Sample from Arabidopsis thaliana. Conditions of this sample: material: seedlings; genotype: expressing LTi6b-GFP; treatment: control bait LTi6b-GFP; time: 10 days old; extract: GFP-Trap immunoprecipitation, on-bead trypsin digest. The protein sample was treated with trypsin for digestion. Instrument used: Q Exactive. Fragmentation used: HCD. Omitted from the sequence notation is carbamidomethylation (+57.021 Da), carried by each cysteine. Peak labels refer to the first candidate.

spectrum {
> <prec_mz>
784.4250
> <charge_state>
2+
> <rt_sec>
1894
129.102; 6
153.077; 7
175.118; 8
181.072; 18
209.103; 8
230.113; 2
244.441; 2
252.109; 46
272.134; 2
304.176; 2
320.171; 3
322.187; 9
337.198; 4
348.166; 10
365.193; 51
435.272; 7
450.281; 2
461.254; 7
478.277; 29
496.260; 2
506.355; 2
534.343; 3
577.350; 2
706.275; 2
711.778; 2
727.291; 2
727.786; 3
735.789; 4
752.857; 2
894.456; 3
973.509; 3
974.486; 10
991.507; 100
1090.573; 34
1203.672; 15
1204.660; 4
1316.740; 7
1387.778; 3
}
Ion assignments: 175.118 (y1 +R), 894.456 (y9), 991.507 (y10 +P), 496.260 (y10²⁺), 1090.573 (y11 +V), 1203.672 (y12 +I), 1316.740 (y13 +L), 1387.778 (y14 +A), 181.072 (b1 +[Carbamyl]-H), 252.109 (b2 +A), 365.193 (b3 +L), 478.277 (b4 +I), 577.350 (b5 +V), 272.134 (y2-NH3), 974.486 (y10-NH3), 1204.660 (b12-H2O), 153.077 (a1), 337.198 (a3), 450.281 (a4)
Peptide call: [Carbamyl]-HALIVPPSLGGHGNR (prob. 0.90)
PTMs: carbamylation on the N-terminus
Chemical formula: C68H110N24O19
Monoisotopic mass: 1566.8379 Da
Cleavages seen: 7 of 14
Measured neutral mass: 1566.835 Da
Order not shown by the fragments: P7-N14